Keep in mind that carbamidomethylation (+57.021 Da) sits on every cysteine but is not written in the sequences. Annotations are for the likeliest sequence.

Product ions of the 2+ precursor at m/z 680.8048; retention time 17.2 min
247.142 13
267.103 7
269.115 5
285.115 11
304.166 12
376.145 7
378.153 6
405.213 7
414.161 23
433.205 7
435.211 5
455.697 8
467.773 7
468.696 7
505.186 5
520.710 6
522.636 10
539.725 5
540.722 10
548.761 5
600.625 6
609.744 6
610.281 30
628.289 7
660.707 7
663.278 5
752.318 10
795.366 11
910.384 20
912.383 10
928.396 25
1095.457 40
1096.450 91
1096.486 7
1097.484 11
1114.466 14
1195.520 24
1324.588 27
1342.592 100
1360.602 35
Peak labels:
mz,ion
247.14,b2+
267.10,y2-H2O+
285.12,y2+
304.17,b3+
405.21,a4+
414.16,y3+
433.21,b4+
455.70,y8-H2O++
520.71,y9-NH3++
610.28,y5-H2O+
628.29,y5+
795.37,y7-H2O+
910.38,y8-H2O+
928.40,y8+
1096.45,y10-H2O+
1114.47,y10+
1195.52,b11-H2O+
1360.60,prec+
Best hit: FVGEDGQTIEHE [99%]
PTMs: none; Calculated monoisotopic mass: 1359.5943 Da; Mass error: +0.6 ppm; Share of listed intensity explained: 54%; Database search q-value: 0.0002; Source protein: Isocitrate dehydrogenase [NADP] (CCNA_02607, A0A0H3C9I5); Residues: 156-167; Taxon: Caulobacter vibrioides; Observed mass: 1359.595 Da

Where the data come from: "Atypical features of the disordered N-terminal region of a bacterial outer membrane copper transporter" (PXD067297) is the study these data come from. The analysed material came from Caulobacter vibrioides NA1000. Conditions of this sample: strain: NA1000; medium: PYE. Proteolytic enzyme: trypsin. Data were collected on timsTOF Pro.